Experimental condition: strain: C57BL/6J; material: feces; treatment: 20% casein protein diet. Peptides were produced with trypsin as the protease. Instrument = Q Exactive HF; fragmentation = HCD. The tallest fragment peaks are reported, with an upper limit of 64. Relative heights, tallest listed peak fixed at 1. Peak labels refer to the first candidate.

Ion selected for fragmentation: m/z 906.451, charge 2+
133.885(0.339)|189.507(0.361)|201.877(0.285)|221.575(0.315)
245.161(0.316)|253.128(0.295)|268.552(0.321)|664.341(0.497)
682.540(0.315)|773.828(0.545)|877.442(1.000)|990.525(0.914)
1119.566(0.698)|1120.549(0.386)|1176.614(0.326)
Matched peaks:
- b8+, 877.442
- b9+ +L, 990.525
- b10+ +E, 1119.566
Candidates, best first: {"LGEHNINVLEGNEQFV": "90%"}
Formula: C79H122N22O27; Matched intensity: 38%; Specificity: one end was not made by the enzyme